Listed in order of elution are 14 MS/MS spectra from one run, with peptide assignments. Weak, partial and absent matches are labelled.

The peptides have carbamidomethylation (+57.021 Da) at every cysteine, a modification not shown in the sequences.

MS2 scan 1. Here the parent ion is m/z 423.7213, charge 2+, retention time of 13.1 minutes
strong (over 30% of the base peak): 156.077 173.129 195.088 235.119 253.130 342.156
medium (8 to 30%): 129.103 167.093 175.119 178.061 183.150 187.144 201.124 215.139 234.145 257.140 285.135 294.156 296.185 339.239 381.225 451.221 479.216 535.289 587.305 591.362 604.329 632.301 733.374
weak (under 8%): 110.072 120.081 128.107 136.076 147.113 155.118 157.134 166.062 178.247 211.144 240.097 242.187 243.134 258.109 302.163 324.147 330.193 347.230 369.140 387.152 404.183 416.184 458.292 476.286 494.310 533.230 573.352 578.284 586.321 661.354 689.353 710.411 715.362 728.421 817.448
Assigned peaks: [(175.12, "y1"), (533.23, "y4"), (632.30, "y5"), (215.14, "b2"), (258.11, "y4-H2O++"), (187.14, "a2")]
Suggested sequence: TIVNEDR
ID confidence: 30%
Neutral mass: 845.428 Da

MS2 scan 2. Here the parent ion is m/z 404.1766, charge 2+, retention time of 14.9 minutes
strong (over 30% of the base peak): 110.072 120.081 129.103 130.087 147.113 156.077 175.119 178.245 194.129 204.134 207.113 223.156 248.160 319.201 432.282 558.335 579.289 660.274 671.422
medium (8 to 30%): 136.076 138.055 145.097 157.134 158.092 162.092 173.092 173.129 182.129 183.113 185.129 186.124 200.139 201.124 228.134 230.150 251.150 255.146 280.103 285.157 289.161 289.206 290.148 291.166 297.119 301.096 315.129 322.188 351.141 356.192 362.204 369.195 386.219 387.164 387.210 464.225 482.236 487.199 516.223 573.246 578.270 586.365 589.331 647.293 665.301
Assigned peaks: [(156.08, "y1"), (255.15, "y2"), (356.19, "y3"), (516.22, "y4"), (573.25, "y5"), (660.27, "y6"), (207.11, "a2"), (110.07, "H immonium"), (120.08, "F immonium")]
Suggested sequence: FSGCTVH
ID confidence: 90%
Modifications: only the fixed ones
Formula: C34H50N10O11S
Theoretical neutral mass: 806.3381 Da
Mass error: +0.6 ppm
Neutral mass: 806.339 Da
Peptide ends: one end was not made by the enzyme
Order taken from the database: none

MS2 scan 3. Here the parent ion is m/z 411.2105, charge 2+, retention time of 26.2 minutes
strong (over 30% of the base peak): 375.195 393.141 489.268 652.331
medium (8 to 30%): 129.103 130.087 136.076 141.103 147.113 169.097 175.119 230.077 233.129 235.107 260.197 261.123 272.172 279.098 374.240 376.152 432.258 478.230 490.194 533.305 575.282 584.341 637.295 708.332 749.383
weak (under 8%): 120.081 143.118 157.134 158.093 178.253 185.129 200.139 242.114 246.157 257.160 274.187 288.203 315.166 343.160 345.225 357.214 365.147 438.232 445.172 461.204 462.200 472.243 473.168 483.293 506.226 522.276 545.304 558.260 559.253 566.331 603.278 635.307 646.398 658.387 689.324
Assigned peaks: [(175.12, "y1"), (246.16, "y2"), (375.20, "y3"), (637.30, "y5"), (708.33, "y6"), (185.13, "b2"), (158.09, "y1-NH3"), (558.26, "b5-H2O"), (157.13, "a2"), (120.08, "F immonium")]
Suggested sequence: IADFEAR
ID confidence: 99%
Modifications: none
Formula: C36H56N10O12
Theoretical neutral mass: 820.4079 Da
Mass error: -1.8 ppm
Protein match: SLH domain-containing protein (Moth_0320, Q2RLN5)
Neutral mass: 820.406 Da
Peptide ends: one end was not made by the enzyme
Order taken from the database: D3-F4

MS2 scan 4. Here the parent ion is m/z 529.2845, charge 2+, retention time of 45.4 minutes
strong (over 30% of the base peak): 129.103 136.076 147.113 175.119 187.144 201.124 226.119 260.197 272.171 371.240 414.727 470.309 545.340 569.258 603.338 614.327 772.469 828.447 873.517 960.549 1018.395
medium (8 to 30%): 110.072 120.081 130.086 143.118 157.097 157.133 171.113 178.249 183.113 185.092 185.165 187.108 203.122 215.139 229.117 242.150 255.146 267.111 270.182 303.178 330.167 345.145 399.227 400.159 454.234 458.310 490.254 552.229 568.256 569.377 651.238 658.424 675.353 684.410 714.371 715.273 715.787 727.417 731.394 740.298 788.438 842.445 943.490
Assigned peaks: [(147.11, "y1"), (260.20, "y2"), (490.25, "y4"), (603.34, "y5"), (731.39, "y6"), (828.45, "y7"), (414.73, "y7++"), (229.12, "b2"), (454.23, "b4"), (129.10, "y1-H2O"), (130.09, "y1-NH3"), (714.37, "y6-NH3"), (201.12, "a2"), (569.26, "PQLDD internal")]
Suggested sequence: LDPQLDDIK as its M+1 isotope
ID confidence: 99%
Modifications: none
Formula: C46H77N11O17
Theoretical neutral mass: 1055.5499 Da
Neutral mass: 1056.554 Da (M+1 peak)
Order taken from the database: L1-D2

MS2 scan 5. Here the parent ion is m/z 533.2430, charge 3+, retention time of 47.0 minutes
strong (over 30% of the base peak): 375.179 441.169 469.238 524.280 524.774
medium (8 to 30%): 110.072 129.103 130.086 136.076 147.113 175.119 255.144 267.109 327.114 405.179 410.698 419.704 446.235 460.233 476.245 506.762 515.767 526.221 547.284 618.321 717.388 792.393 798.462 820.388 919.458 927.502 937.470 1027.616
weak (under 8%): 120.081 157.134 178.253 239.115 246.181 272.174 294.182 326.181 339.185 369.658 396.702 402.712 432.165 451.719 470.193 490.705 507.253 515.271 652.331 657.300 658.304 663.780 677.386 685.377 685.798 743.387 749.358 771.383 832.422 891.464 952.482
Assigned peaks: [(175.12, "y1"), (476.25, "y4"), (547.28, "y5"), (618.32, "y6"), (717.39, "y7"), (832.42, "y8"), (685.80, "y13++")]
Suggested sequence: AGVGTDNIDVAAATER, carrying a calcium ion in place of two protons (+37.947 Da) at an undetermined site
ID confidence: 40%
Neutral mass: 1596.707 Da

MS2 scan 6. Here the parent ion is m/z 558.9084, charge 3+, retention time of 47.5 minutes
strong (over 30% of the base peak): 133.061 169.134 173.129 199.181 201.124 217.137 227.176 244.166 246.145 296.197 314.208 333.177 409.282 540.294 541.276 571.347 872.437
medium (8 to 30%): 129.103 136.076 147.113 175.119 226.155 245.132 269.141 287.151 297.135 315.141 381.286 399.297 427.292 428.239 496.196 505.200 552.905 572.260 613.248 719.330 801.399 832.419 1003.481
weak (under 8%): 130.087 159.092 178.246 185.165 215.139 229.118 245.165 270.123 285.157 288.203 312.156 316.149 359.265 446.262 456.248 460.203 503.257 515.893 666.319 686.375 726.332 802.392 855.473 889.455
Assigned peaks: no ion series assigned
Suggested sequence: not identified
Neutral mass: 1673.703 Da

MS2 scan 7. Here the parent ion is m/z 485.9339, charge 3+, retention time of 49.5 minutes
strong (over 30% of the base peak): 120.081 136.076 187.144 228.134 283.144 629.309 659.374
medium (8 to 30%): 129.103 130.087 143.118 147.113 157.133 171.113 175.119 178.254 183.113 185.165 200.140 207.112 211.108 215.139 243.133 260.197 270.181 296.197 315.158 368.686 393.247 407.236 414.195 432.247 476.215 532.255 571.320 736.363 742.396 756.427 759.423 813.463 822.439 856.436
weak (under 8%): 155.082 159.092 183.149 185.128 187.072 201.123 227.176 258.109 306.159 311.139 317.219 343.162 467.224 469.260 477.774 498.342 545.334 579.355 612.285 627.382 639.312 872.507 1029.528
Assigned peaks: [(147.11, "y1"), (260.20, "y2"), (579.36, "y5"), (813.46, "y7"), (407.24, "y7++"), (1029.53, "y9"), (243.13, "b2"), (129.10, "y1-H2O"), (130.09, "y1-NH3"), (215.14, "a2"), (136.08, "Y immonium")]
Suggested sequence: LEALTDPHYGVIK
ID confidence: 90%
Modifications: none
Formula: C67H106N16O20
Theoretical neutral mass: 1454.7769 Da
Mass error: +2.0 ppm
Protein match: Acetate kinase (ackA, Q2RJY3)
Neutral mass: 1454.780 Da
Peptide ends: one end was not made by the enzyme
Order taken from the database: L1-E2, A3-L4, T5-D6, P7-H8, Y9-V11

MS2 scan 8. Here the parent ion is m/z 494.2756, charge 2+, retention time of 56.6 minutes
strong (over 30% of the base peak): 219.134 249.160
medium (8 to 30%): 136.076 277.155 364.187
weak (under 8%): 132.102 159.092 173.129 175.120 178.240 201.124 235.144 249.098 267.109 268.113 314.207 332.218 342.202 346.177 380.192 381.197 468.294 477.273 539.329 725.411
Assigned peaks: [(175.12, "y1"), (468.29, "y4"), (539.33, "y5"), (725.41, "y6"), (235.14, "a2"), (136.08, "Y immonium"), (159.09, "W immonium")]
Suggested sequence: YVWAPVPR
ID confidence: 85%
Modifications: none
Formula: C49H70N12O10
Theoretical neutral mass: 986.5338 Da
Mass error: +2.9 ppm
Neutral mass: 986.537 Da
Peptide ends: one end was not made by the enzyme
Order taken from the database: Y1-V2, P5-P7

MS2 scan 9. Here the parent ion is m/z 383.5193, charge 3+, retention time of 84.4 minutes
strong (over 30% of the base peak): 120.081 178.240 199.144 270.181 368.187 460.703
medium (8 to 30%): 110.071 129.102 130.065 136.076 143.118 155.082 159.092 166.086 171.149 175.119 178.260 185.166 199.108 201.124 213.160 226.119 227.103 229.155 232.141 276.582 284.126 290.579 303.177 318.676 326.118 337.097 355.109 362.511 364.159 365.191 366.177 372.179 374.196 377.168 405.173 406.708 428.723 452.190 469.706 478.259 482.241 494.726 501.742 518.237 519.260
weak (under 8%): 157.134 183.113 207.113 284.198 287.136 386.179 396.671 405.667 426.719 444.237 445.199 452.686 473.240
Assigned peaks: [(175.12, "y1"), (405.67, "y7++"), (469.71, "y9++"), (518.24, "y10++"), (287.14, "y2-NH3"), (396.67, "y7-H2O++"), (460.70, "y9-H2O++")]
Suggested sequence: IPAGKDPGAER and a calcium ion in place of two protons (+37.947 Da), position not fixed by the fragments
ID confidence: 30%
Neutral mass: 1147.536 Da

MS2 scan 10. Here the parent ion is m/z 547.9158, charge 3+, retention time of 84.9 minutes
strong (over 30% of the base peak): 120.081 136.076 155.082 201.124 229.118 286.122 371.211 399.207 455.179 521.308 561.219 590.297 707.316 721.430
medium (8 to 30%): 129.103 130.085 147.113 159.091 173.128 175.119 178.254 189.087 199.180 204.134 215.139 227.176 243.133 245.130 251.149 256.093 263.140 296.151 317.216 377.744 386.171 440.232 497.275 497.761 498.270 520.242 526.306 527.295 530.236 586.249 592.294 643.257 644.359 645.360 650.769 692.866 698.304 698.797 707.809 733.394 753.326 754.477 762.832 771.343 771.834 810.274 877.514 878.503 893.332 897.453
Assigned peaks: [(147.11, "y1"), (204.13, "y2"), (317.22, "y3"), (521.31, "y5"), (733.39, "y7"), (586.25, "y11++"), (650.77, "y12++"), (707.32, "y13++"), (771.83, "y14++"), (229.12, "b2"), (129.10, "y1-H2O"), (130.09, "y1-NH3"), (698.30, "y13-H2O++"), (698.80, "y13-NH3++"), (762.83, "y14-H2O++"), (201.12, "a2"), (120.08, "F immonium")]
Suggested sequence: VELEGDLDPDGFLGK, carrying a calcium ion in place of two protons (+37.947 Da) at an undetermined site
ID confidence: 90%
Neutral mass: 1640.726 Da

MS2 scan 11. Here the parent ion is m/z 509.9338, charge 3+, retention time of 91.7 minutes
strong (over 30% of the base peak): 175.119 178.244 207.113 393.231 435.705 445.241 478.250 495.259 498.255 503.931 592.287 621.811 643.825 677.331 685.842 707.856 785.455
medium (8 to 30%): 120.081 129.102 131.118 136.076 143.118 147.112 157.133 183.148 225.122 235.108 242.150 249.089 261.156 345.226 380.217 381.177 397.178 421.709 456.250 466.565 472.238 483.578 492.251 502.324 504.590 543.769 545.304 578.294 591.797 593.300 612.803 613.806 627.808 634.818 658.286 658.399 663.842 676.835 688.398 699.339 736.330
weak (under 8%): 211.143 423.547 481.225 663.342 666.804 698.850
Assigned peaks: no ion series assigned
Suggested sequence: no confident match
Neutral mass: 1526.780 Da

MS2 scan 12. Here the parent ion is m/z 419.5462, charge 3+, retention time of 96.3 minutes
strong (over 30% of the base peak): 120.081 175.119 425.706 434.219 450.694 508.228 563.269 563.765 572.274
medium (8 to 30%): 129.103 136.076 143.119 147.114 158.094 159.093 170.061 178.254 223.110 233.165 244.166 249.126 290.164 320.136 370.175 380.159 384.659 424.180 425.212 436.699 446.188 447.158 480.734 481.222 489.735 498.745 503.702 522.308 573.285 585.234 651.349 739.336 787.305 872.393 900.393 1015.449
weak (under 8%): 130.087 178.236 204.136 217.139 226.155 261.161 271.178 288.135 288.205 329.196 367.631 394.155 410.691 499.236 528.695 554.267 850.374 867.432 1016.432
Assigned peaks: [(147.11, "y1"), (244.17, "y2"), (867.43, "y7"), (434.22, "y7++"), (498.75, "y8++"), (572.27, "y9++"), (261.16, "b2"), (900.39, "b7"), (129.10, "y1-H2O"), (130.09, "y1-NH3"), (226.16, "y2-H2O"), (425.21, "y7-H2O++"), (425.71, "y7-NH3++"), (489.74, "y8-H2O++"), (563.27, "y9-H2O++"), (563.77, "y9-NH3++"), (233.17, "a2"), (872.39, "a7"), (120.08, "F immonium")]
Suggested sequence: LFEFVPELPK + a calcium ion in place of two protons (+37.947 Da) (site open)
ID confidence: 90%
Neutral mass: 1255.617 Da

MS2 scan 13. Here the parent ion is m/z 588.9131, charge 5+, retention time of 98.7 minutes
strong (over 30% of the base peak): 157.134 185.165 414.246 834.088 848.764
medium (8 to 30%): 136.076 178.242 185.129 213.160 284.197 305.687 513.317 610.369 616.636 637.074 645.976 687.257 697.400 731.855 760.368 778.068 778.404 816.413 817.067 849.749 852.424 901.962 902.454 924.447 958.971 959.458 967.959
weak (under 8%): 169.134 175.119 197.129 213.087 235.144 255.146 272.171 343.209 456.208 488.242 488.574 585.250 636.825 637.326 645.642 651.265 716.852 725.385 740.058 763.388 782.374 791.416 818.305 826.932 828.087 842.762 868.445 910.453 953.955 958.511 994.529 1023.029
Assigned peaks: [(175.12, "y1"), (272.17, "y2"), (343.21, "y3"), (414.25, "y4"), (513.32, "y5"), (610.37, "y6"), (305.69, "y6++"), (697.40, "y7"), (731.86, "y14++"), (782.37, "y15++"), (778.07, "y22+++"), (816.41, "y23+++"), (848.76, "y24+++"), (213.16, "b2"), (284.20, "b3"), (255.15, "y2-NH3"), (185.17, "a2"), (157.13, "LA-CO internal"), (169.13, "PV-CO internal"), (185.13, "LA internal"), (197.13, "PV internal"), (213.09, "PD internal"), (456.21, "PDDK internal"), (585.25, "PDDKE internal"), (136.08, "Y immonium"), (778.40, "y22+++ isotope")]
Suggested sequence: VLAIPDDKEIVAITPLGYPAESPVAAPR, carrying a calcium ion in place of two protons (+37.947 Da) at an undetermined site
ID confidence: 90%
Neutral mass: 2939.529 Da

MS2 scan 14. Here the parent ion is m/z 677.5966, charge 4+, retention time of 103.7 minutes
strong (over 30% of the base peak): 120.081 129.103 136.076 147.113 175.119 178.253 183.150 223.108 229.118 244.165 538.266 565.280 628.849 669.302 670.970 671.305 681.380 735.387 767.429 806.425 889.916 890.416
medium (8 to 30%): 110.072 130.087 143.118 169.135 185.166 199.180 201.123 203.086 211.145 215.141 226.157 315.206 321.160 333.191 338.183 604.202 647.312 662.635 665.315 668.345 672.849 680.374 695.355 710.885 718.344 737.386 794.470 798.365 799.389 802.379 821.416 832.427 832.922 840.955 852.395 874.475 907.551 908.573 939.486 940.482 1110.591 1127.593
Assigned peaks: [(175.12, "y1"), (338.18, "y2"), (538.27, "y4"), (669.30, "y5"), (821.42, "y22+++"), (1127.59, "b11"), (710.89, "b14++"), (767.43, "b15++"), (840.96, "b16++"), (321.16, "y2-NH3"), (737.39, "b7-H2O"), (1110.59, "b11-NH3"), (672.85, "parent-H2O++++"), (110.07, "H immonium"), (120.08, "F immonium"), (136.08, "Y immonium")]
Suggested sequence: FPKPGEVSLATHGVLFLDEMAEYR as its M+1 isotope
ID confidence: 90%
Modifications: none
Formula: C124H188N30O36S
Theoretical neutral mass: 2705.3523 Da
Neutral mass: 2706.357 Da (M+1 peak)
Order taken from the database: F1-P2, K3-T11, H12-V14, L17-E19, A21-E22

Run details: The sample was obtained from Moorella thermoacetica ATCC 39073. Recorded for this sample: strain: ATCC 39073. Enzyme used for proteolysis: trypsin. Note that the data were acquired on Orbitrap Fusion Lumos with HCD fragmentation.